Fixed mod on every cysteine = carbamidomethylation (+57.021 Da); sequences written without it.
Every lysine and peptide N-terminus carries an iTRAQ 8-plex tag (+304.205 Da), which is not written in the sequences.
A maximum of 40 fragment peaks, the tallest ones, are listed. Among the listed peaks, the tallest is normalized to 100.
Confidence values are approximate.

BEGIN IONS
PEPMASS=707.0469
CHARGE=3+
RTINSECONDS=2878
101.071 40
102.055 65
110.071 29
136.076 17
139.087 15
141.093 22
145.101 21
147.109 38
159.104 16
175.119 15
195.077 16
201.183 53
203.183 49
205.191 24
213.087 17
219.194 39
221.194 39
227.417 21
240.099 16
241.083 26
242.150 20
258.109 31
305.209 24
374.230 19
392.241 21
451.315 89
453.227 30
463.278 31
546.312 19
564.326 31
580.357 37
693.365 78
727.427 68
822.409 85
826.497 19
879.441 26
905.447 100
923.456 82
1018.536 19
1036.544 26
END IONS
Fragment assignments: y1 +K (451.315) | y2 +E (580.357) | y3 +F (727.427) | y4 +V (826.497) | b1 +S (392.241) | b2 +A (463.278) | b3 +T (564.326) | b4 +E (693.365) | b5 +E (822.409) | b6 +T (923.456) | b7 +L (1036.544) | b3-H2O (546.312) | b6-H2O (905.447) | b7-H2O (1018.536) | LQ internal (242.150) | QE internal (258.109) | imm. Q (101.071) | imm. E (102.055) | tag ion (305.209)
Sequence: SATEETLQEVFEK, 0.99
Chemical formula: C79[13C]14H151N21[15N]2O32 | Monoisotopic mass: 2118.1306 Da | Error: -5.5 ppm | Bonds covered: 11 of 12 | Order taken from the database: Q8-E9

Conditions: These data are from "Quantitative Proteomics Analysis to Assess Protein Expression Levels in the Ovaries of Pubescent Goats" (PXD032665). Sample: Capra hircus. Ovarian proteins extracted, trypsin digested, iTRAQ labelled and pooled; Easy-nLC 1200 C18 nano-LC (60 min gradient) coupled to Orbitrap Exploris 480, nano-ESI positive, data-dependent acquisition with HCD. Sample details: strain: Anhui white goat; material: ovary; itraq mix: prepubertal and pubertal ovaries. Cleaved with trypsin.